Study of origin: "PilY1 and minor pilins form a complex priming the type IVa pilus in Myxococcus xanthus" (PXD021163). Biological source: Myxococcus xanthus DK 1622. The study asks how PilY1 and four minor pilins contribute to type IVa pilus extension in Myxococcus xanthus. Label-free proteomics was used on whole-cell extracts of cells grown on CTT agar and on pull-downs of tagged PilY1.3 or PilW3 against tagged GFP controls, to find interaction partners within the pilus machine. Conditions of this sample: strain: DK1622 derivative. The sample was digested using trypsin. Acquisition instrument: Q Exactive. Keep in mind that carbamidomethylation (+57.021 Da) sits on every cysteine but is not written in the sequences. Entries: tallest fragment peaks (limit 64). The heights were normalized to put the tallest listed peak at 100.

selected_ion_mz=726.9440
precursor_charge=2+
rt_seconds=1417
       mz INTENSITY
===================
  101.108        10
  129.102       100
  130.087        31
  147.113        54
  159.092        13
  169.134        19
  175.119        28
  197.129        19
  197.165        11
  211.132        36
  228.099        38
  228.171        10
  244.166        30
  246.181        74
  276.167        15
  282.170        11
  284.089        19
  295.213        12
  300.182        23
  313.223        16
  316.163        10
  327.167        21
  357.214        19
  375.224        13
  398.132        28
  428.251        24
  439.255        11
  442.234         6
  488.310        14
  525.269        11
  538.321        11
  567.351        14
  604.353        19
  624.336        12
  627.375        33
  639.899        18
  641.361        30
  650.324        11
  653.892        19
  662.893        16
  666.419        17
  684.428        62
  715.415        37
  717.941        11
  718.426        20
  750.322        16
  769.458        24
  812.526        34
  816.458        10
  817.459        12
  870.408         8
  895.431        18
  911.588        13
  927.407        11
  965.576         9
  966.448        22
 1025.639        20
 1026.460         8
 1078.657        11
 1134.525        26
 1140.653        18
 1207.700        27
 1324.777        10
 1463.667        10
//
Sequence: KALDNVKPVLEVK 99%
PTMs: none
Mass error: +1.6 ppm
Matched intensity: 63%
Protein: Small ribosomal subunit protein uS7 (rpsG, Q1D778)
Position in protein: 64-76
Taxon: Myxococcus xanthus
Neutral mass: 1451.873 Da
Residues the ladder does not order: P8-V9
Fragment ions: a1 = 101.11 | y1-H2O = 129.10 | y1-NH3 = 130.09 | y1 = 147.11 | int(PV-CO) = 169.13 | int(PV) = 197.13 | y2-H2O = 228.17 | y2 = 246.18 | b3-H2O = 295.21 | b3 = 313.22 | y3-H2O = 357.21 | y3 = 375.22 | b4 = 428.25 | int(PVLE) = 439.26 | y4 = 488.31 | b5-NH3 = 525.27 | int(PVLEV) = 538.32 | b11++ = 604.35 | b6-NH3 = 624.34 | y11++ = 627.38 | b6 = 641.36 | b12++ = 653.89 | y12++ = 662.89 | y6-H2O = 666.42 | y6 = 684.43 | precursor-H2O++ = 717.94 | precursor-NH3++ = 718.43 | b7 = 769.46 | y7 = 812.53 | y8 = 911.59 | b9 = 965.58 | y9 = 1025.64 | b10 = 1078.66 | y10 = 1140.65 | b11 = 1207.70 | y12 = 1324.78